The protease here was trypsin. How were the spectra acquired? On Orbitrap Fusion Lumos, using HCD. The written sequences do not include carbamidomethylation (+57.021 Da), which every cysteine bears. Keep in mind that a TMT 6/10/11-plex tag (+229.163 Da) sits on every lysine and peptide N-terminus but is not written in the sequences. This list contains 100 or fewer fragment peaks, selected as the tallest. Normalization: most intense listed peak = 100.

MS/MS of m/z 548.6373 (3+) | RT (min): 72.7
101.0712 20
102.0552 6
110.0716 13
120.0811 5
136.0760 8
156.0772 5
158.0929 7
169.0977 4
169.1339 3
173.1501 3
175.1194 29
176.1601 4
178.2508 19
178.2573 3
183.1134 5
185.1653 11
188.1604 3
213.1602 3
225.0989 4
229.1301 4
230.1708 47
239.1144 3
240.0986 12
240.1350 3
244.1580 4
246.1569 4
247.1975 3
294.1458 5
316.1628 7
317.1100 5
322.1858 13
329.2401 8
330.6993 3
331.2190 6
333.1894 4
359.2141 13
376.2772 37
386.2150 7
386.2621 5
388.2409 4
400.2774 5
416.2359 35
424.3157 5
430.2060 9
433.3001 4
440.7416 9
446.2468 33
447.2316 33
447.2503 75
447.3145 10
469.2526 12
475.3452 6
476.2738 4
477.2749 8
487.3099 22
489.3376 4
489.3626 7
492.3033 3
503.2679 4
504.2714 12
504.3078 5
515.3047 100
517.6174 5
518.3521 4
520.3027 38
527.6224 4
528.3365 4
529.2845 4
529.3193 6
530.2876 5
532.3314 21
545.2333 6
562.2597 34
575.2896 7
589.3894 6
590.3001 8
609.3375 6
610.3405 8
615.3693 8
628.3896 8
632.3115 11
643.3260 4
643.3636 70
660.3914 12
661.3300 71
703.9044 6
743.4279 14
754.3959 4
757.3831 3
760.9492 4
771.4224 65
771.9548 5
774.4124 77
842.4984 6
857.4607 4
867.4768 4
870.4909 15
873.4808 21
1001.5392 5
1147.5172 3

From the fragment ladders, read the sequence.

For precursor m/z 548.6373 and charge 3+: neutral mass 1642.890 Da.

Take water plus a proton (19.018) as the start and read the y series from the C-terminus:
y1 175.1194: +156.1016 = R
y2 246.1569: +71.0375 = A
y3 333.1894: +87.0325 = S
y4 447.2316: +114.0422 = N
y5 562.2597: +115.0281 = D
y6 661.3300: +99.0703 = V
y7 774.4124: +113.0824 = L/I
y8 873.4808: +99.0684 = V
y9 1001.5392: +128.0584 = Q
From the final y ion to the whole peptide (MH+): 642.36 = a gap (residues unknown)

b ions, from the N-terminus, starting at a proton (1.007):
b1 359.2141: +358.2068 = E with the terminal +229.16
b2 416.2359: +57.0218 = G
b3 515.3047: +99.0688 = V
b4 643.3636: +128.0589 = Q
b5 771.4224: +128.0588 = Q
b6 870.4909: +99.0685 = V

We match the spectrum to EGVQQVIVDNSAR, calculated mass 1642.884 Da. The steps do not tell L from I, so the letters chosen there are not shown by the ladders.

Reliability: 0.99
Interpreted peaks:
m/z 515.3047: b3
m/z 774.4124: y7
m/z 661.3300: y6
m/z 643.3636: b4
m/z 771.4224: b5
m/z 230.1708: intact tag
m/z 416.2359: b2
m/z 562.2597: y5
m/z 447.2316: y4
m/z 175.1194: y1
m/z 487.3099: a3
m/z 873.4808: y8
m/z 101.0712: imm(Q)
m/z 870.4909: b6
m/z 743.4279: a5
m/z 359.2141: b1
m/z 185.1653: int. VI-CO
m/z 430.2060: y4-NH3
m/z 615.3693: a4
m/z 158.0929: y1-NH3
m/z 316.1628: y3-NH3
m/z 331.2190: a1
m/z 842.4984: a6
m/z 102.0552: imm(E)
m/z 545.2333: y5-NH3
m/z 1001.5392: y9
m/z 317.1100: int. DNS
m/z 754.3959: b5-NH3
m/z 229.1301: y2-NH3
m/z 246.1569: y2
m/z 333.1894: y3
m/z 388.2409: a2
m/z 757.3831: y7-NH3
m/z 213.1602: int. VI